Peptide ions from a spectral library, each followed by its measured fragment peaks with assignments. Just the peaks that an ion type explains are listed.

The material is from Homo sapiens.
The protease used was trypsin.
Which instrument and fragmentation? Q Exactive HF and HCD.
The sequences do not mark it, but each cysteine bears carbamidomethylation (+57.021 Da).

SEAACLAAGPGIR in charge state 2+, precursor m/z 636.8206
641.372 [1.00] y7
217.082 [0.75] b2
914.487 [0.71] y9
288.119 [0.69] b3
570.335 [0.64] y6
754.456 [0.63] y8
499.299 [0.58] y5
985.523 [0.37] y10
1056.561 [0.29] y11
189.087 [0.29] a2
442.277 [0.18] y4
359.154 [0.14] b4
175.119 [0.14] y1
303.112 [0.14] int. AAC
133.043 [0.11] immonium C(cam)
345.159 [0.11] int. ACL
246.127 [0.10] int. CL-CO
232.075 [0.10] int. AC
274.122 [0.07] int. CL
270.109 [0.07] b3-H2O
416.195 [0.06] int. AACL
482.274 [0.06] y5-NH3
425.250 [0.05] y4-NH3
325.187 [0.05] int. GPGI
341.145 [0.05] b4-H2O
501.175 [0.05] b5-H2O
331.161 [0.04] a4
212.103 [0.04] int. GPG
614.258 [0.03] b6-H2O
897.465 [0.03] y9-NH3
519.186 [0.03] b5
632.268 [0.03] b6
201.085 [0.02] int. EA
143.082 [0.02] int. AA
685.297 [0.02] b7-H2O
199.072 [0.02] b2-H2O
Match probability: 99%

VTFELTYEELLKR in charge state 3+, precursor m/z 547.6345
1051.578 [1.00] y8
249.123 [0.98] int. TF
950.529 [0.97] y7
120.081 [0.95] immonium F
277.118 [0.90] int. FE
173.128 [0.82] a2
221.128 [0.75] int. TF-CO
787.466 [0.70] y6
1164.662 [0.50] y9
201.123 [0.46] b2
658.424 [0.45] y5
175.119 [0.43] y1
215.139 [0.37] int. LT
526.292 [0.37] y8++
582.834 [0.30] y9++
529.381 [0.27] y4
136.076 [0.27] immonium Y
237.123 [0.25] int. TY-CO
475.770 [0.24] y7++
378.165 [0.23] int. TFE
416.298 [0.21] y3
1293.706 [0.19] y10
303.214 [0.18] y2
720.889 [0.16] y11++
647.356 [0.14] y10++
265.118 [0.14] int. TY
187.144 [0.12] int. LT-CO
183.113 [0.12] b2-H2O
326.171 [0.12] int. ELT-H2O
231.114 [0.12] int. TF-H2O
638.355 [0.12] y10-H2O++
243.134 [0.10] int. EL
390.200 [0.10] int. FEL
771.409 [0.10] y12++
330.182 [0.09] b3-H2O
491.249 [0.09] int. TFEL
197.129 [0.09] int. LT-H2O
293.112 [0.08] int. YE
1275.691 [0.06] y10-H2O
1034.552 [0.06] y8-NH3
769.457 [0.06] y6-H2O
344.183 [0.06] int. ELT
517.288 [0.05] y8-H2O++
394.234 [0.05] y6++
573.828 [0.05] y9-H2O++
523.207 [0.05] int. TYEE
1033.564 [0.04] y8-H2O
711.884 [0.04] y11-H2O++
225.123 [0.04] int. EL-H2O
372.177 [0.04] int. EEL
394.158 [0.04] int. TYE
933.501 [0.04] y7-NH3
Match probability: 99%

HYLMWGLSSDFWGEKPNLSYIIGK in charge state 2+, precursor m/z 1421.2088
301.129 [1.00] b2
396.203 [0.78] b3-H2O
1004.577 [0.64] y9
414.213 [0.60] b3
545.254 [0.57] b4
273.135 [0.47] a2
731.333 [0.40] b5
901.439 [0.38] b7
1190.529 [0.30] b10
317.219 [0.27] y3
788.351 [0.25] b6
1523.683 [0.24] b12
430.303 [0.24] y4
703.342 [0.23] a5
1318.742 [0.22] y12
204.135 [0.21] y2
1709.758 [0.20] b14
1337.597 [0.20] b11
1651.881 [0.20] y14
688.363 [0.19] int. PNLSYI
680.398 [0.18] y6
1132.675 [0.18] y10
2111.096 [0.16] y19
1837.857 [0.16] b15
988.468 [0.15] b8
1412.701 [0.15] precursor-NH3++
325.187 [0.15] int. PNL
1941.000 [0.13] y17
212.103 [0.13] int. PN
593.364 [0.12] y5
873.449 [0.12] a7
517.260 [0.12] a4
1504.831 [0.12] y13
575.280 [0.11] int. PNLSY
2297.133 [0.09] y20
277.155 [0.09] int. YL
364.187 [0.09] int. LSY
129.103 [0.08] y1-H2O
1075.512 [0.08] b9
1853.940 [0.08] y16
412.220 [0.08] int. GEKP
1412.201 [0.07] precursor-H2O++
159.092 [0.07] immonium W
1206.557 [0.06] b20++
1352.677 [0.06] y23++
249.160 [0.06] int. YL-CO
970.460 [0.06] b8-H2O
1580.705 [0.06] b13
Match probability: 99%

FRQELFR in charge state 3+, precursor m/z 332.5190
120.081 [1.00] immonium F
322.188 [0.40] y2
175.119 [0.26] y1
287.150 [0.19] b2-NH3
304.177 [0.12] b2
561.281 [0.11] b4
435.271 [0.11] y3
533.288 [0.08] a4
158.093 [0.07] y1-NH3
432.237 [0.07] b3
305.159 [0.07] y2-NH3
424.740 [0.06] y6++
416.228 [0.05] y6-NH3++
157.109 [0.04] y1-H2O
544.248 [0.03] b4-NH3
546.304 [0.03] y4-H2O
657.337 [0.03] b5-NH3
Match probability: 99%

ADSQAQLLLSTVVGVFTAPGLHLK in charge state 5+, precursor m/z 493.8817
664.414 [1.00] y6
120.081 [0.78] immonium F
735.451 [0.33] y7
332.710 [0.28] y6++
231.113 [0.28] int. FT-H2O
836.497 [0.26] y8
518.311 [0.19] int. PGLHL
827.430 [0.18] b8
129.103 [0.17] y1-H2O
714.342 [0.16] b7
473.201 [0.15] b5
983.560 [0.14] y9
221.129 [0.14] int. FT-CO
157.097 [0.14] int. VG
397.253 [0.13] y3
199.181 [0.12] int. LL-CO
251.151 [0.12] int. LH
249.124 [0.12] int. FT
1139.656 [0.11] y11
173.129 [0.11] int. LS-CO
216.098 [0.10] int. SQ
270.145 [0.10] int. TAP
405.226 [0.10] int. PGLH
145.097 [0.09] int. TA-CO
601.261 [0.09] b6
384.151 [0.09] b4-H2O
567.367 [0.09] y5
455.191 [0.08] b5-H2O
247.144 [0.08] int. VF
402.163 [0.08] b4
187.071 [0.08] b2
201.124 [0.08] int. LS
368.230 [0.07] y7++
227.176 [0.07] int. LL
256.167 [0.06] int. VVG
200.104 [0.06] int. QA
328.527 [0.06] y9+++
147.114 [0.05] y1
173.093 [0.05] int. TA
183.114 [0.05] int. LS-H2O
Match probability: 99%

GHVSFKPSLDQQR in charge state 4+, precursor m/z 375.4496
195.088 [1.00] b2
414.209 [0.64] y3-NH3
294.156 [0.41] b3
175.119 [0.37] y1
303.177 [0.36] y2
431.236 [0.25] y3
286.151 [0.24] y2-NH3
167.094 [0.21] a2
510.246 [0.18] b5-H2O
420.723 [0.14] b8++
546.265 [0.13] y4
158.092 [0.12] y1-NH3
381.191 [0.11] b4
528.259 [0.11] b5
185.092 [0.10] int. PS
529.239 [0.10] y4-NH3
173.128 [0.10] int. SL-CO
411.717 [0.09] b8-H2O++
120.081 [0.09] immonium F
157.097 [0.09] int. PS-CO
413.203 [0.09] int. PSLD
363.184 [0.08] b4-H2O
201.124 [0.06] int. SL
276.145 [0.05] b3-H2O
656.354 [0.05] b6
276.173 [0.05] int. FK
377.205 [0.04] b7++
207.609 [0.04] y3-NH3++
265.124 [0.04] y4-NH3++
Match probability: 99%